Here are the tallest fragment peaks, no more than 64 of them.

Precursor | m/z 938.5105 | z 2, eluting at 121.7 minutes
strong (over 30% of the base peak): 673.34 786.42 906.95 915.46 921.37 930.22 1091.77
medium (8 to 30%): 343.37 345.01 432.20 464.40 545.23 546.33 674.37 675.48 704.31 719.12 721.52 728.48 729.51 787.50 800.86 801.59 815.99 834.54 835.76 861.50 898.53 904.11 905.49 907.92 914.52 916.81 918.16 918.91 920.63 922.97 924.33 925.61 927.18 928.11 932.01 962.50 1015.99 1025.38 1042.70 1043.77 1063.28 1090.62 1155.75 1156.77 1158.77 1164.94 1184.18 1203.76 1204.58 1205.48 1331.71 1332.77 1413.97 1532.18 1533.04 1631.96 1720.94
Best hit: (+229.16)-DSLQIQQIQEAFAR, probability 99%
Formula: C79[13C]4H135N22[15N]O26 | Bond coverage: 9 of 13 | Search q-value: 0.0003 | Protein match: Calponin-homology (CH) domain-containing protein (PAPYR_7456, A0ABQ8UIQ5) | Location: 66-79 | Taxon: Paratrimastix pyriformis | Observed mass: 1875.006 Da | Order not shown by the fragments: Q9-E10, A11-R14
Fragment ions:
345.01,b1
432.20,b2
464.40,y4
545.23,b3
546.33,b3 13C
673.34,b4
674.37,b4 13C
704.31,y6-NH3
721.52,y6
786.42,b5
787.50,b5 13C
834.54,y7
914.52,b6
962.50,y8
1042.70,b7
1090.62,y9
1155.75,b8
1203.76,y10
1331.71,y11

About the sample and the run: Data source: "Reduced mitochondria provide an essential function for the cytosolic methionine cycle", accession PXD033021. This sample is of Paratrimastix pyriformis origin. Recorded for this sample: material: cells; tmt channels: differential centrifugation subcellular fractions (LOPIT). The protein sample was treated with trypsin for digestion. How were the spectra acquired? On Orbitrap Fusion, using CID. Fragments were measured at unit resolution, so match them within 0.5 m/z.